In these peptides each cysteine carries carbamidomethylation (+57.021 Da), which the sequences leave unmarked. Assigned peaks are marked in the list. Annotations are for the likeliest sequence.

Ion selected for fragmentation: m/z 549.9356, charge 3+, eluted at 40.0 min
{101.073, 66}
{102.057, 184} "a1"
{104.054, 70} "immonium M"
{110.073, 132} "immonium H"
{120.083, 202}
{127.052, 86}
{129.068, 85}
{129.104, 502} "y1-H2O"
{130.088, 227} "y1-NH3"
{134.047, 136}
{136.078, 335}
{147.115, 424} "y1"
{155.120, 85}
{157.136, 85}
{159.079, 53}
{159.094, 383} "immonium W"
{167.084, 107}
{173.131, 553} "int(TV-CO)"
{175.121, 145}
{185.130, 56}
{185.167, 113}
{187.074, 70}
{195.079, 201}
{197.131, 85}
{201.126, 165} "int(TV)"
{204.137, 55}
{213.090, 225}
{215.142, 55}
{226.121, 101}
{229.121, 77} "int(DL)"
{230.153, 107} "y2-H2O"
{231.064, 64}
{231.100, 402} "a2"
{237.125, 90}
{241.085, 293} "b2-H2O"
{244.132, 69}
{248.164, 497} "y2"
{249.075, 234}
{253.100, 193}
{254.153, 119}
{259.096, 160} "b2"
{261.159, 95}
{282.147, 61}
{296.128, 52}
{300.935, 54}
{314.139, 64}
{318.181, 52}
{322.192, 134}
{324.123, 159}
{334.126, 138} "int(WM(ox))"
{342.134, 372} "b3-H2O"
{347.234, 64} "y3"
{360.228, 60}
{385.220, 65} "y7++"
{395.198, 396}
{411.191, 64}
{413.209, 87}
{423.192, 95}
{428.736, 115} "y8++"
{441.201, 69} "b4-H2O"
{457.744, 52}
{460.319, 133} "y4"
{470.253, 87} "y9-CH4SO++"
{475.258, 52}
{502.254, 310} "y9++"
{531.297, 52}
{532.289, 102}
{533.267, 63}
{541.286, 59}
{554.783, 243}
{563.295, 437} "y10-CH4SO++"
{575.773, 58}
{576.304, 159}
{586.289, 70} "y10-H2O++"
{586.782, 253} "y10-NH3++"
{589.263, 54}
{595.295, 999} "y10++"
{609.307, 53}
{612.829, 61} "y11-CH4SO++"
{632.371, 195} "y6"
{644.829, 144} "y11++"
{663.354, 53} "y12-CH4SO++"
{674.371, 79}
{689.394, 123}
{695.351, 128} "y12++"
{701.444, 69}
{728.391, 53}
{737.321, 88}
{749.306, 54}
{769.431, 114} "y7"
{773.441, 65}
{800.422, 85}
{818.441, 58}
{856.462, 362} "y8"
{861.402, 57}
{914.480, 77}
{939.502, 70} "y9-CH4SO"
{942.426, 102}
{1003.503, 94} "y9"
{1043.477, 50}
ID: EETVWM(ox)SHGDLVTK, confident
Modifications: oxidation on M6; Explained intensity: 57%; Bonds covered: 11 of 13; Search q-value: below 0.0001; Species: Carnobacterium divergens; Precursor neutral mass: 1646.785 Da

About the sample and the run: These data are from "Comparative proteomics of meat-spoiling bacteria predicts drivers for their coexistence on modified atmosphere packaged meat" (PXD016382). The sample: material: bacterial cells; medium: meat simulation medium; time: exponential growth phase. The protein sample was treated with trypsin for digestion. Peptides were fragmented with HCD and the spectra were recorded on Q Exactive HF-X.